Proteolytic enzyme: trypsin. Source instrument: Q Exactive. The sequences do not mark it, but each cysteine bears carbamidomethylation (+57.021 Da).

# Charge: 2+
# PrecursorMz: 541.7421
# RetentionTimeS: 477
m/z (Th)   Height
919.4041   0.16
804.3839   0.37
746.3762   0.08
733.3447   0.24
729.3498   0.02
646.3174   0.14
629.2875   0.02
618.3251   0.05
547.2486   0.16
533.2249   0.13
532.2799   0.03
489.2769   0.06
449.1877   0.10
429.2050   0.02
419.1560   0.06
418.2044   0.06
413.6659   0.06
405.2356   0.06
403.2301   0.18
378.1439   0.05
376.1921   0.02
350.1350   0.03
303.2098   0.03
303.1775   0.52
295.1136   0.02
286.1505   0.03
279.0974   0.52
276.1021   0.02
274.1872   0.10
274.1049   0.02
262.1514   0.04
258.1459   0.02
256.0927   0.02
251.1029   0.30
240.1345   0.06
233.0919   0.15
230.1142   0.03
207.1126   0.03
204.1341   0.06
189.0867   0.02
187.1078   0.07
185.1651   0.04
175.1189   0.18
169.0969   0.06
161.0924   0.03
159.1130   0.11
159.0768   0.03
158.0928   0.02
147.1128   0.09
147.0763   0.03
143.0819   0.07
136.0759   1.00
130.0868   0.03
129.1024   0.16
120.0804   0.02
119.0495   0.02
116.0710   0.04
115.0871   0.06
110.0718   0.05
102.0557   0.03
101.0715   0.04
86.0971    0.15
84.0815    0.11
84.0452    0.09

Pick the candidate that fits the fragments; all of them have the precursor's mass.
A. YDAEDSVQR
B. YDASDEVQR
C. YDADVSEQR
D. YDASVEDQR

(D)
Matched fragment ions of the b and y series: 8 for A, 8 for B, 8 for C and 10 for D.

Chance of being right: 0.99
Peak assignments: 84.0452 imm(E-H2O), 101.0715 imm(Q), 102.0557 imm(E), 136.0759 imm(Y), 158.0928 y1-NH3, 159.0768 internal AS, 159.1130 internal SV-CO, 169.0969 internal SV-H2O, 175.1189 y1, 187.1078 internal SV, 240.1345 internal ASV-H2O, 251.1029 a2, 256.0927 internal DAS-H2O, 258.1459 internal ASV, 274.1049 internal DAS, 279.0974 b2, 286.1505 y2-NH3, 303.1775 y2, 350.1350 b3, 418.2044 y3, 419.1560 b4-H2O, 533.2249 prec-NH3++, 547.2486 y4, 629.2875 y5-NH3, 646.3174 y5, 733.3447 y6, 804.3839 y7, 919.4041 y8